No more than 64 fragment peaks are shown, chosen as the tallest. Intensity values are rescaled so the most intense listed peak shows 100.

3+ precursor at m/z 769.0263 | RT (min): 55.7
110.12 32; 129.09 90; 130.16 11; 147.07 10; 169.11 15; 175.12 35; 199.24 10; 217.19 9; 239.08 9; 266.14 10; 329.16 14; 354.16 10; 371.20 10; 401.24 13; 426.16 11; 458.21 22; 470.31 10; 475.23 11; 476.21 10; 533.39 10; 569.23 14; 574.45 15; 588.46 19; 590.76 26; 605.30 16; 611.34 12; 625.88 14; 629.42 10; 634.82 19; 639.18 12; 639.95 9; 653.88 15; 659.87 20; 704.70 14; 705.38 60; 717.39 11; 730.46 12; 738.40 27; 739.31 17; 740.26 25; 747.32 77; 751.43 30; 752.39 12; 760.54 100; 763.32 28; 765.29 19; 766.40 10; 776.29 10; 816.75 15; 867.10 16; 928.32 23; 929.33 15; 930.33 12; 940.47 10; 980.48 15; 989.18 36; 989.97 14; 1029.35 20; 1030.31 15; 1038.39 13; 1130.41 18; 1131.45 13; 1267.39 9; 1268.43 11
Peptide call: C[Pyro-carbamidomethyl]GKPFTHQVHTTYC[Carbamidomethyl]FSPVR
How sure: 70%
Measured neutral mass: 2304.057 Da
Identified fragments:
immonium H 110.12
y1 175.12
y3-NH3 354.16
y3 371.20
b4 426.16
y4 458.21
b8(2+) 470.31
b10(2+) 588.46
y5 605.30
y16(3+) 659.87
y6 765.29
y6+i 766.40
y14(2+) 867.10
y7 928.32
y7+i 929.33
y15(2+) 940.47
y16(2+) 989.18
y8 1029.35
y8+i 1030.31
b9 1038.39
y9 1130.41
y9+i 1131.45
y10 1267.39

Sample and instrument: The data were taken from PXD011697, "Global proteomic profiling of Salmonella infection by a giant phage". Sample origin: Salmonella phage SPN3US. Conditions of this sample: material: cells; medium: M9CA medium with glucose. Protein digestion was performed with trypsin. The instrument used was Orbitrap Fusion Lumos. Low-resolution MS/MS; allow 0.5 m/z on fragment masses.